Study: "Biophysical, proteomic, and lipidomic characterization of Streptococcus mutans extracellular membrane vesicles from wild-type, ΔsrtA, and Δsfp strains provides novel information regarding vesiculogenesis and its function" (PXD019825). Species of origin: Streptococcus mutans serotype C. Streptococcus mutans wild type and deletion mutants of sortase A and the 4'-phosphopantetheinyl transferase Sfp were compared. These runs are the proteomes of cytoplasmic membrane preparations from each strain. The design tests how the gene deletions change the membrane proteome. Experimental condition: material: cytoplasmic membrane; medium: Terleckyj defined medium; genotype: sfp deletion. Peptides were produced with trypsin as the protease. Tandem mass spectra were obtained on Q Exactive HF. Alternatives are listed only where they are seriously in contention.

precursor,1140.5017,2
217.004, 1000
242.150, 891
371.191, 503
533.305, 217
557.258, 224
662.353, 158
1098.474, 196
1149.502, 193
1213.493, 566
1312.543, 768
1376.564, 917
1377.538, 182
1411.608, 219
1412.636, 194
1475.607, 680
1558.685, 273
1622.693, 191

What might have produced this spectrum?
{"IQEADTFVYDSDSM[Oxidation]ETWVK": "very high, 99%"}

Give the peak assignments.
533.305 is y4, 662.353 is y5, 1098.474 is y9, 1213.493 is y10, 1376.564 is y11, 1475.607 is y12, 1622.693 is y13, 242.150 is b2, 371.191 is b3, 557.258 is b5, 1149.502 is y10-CH4SO

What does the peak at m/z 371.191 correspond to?
The peak at m/z 371.191 is assigned to b3, which represents the first 3 residues (IQE), charge 1+.